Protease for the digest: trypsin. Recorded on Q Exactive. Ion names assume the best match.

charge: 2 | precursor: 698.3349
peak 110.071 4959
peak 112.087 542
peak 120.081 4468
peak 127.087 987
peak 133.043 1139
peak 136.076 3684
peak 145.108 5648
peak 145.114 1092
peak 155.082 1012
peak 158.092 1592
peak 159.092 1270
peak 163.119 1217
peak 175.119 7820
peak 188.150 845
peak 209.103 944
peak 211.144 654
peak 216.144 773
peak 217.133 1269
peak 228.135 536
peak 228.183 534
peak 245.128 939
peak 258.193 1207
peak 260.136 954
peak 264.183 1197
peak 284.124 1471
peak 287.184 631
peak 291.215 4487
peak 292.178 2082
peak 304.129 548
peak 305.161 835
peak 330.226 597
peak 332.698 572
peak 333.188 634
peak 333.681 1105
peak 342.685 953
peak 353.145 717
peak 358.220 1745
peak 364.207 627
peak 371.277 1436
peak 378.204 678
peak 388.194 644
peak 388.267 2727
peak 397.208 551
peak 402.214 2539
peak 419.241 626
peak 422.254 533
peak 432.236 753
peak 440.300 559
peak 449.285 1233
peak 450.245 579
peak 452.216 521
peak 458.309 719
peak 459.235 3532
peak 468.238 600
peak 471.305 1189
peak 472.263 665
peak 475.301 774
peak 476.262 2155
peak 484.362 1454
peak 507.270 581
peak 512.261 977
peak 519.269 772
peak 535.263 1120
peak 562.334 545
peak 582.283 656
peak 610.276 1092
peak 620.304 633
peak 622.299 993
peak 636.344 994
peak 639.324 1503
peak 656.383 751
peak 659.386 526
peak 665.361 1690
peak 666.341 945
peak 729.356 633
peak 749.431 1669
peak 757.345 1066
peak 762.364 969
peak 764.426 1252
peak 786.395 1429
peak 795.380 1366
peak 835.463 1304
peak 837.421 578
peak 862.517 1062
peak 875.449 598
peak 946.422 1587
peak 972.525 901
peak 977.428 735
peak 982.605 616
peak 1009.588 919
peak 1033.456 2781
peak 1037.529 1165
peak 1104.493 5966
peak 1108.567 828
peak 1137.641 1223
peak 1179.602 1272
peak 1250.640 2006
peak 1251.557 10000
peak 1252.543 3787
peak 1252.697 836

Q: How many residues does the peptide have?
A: Peptide length = 10 residues.

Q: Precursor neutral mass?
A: The neutral mass is 1394.655 Da, from (m/z − 1.00728) × 2.

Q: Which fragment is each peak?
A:
ion	m/z
y_1	175.119
y_3	419.241
y_4	476.262
y_5	639.324
y_6	786.395
y_7	946.422
y_8	1033.456
y_9	1104.493
b_1	292.178
b_3	450.245
b_4	610.276
b_5	757.345
b_7	977.428
y_1-NH3	158.092
y_2-NH3	305.161
y_3-NH3	402.214
y_4-NH3	459.235
y_5-NH3	622.299
b_3-H2O	432.236
a_1	264.183
a_3	422.254
a_4	582.283
a_5	729.356
imm R-NH3	112.087
imm F	120.081
imm C(cam)	133.043
imm Y	136.076
intact tag	145.108

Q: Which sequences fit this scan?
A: (itraq4)-FASC(cam)FYGPFR (prob. 99%)

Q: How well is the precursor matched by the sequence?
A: The deviation from the calculated m/z of 698.3354 is -0.8 ppm.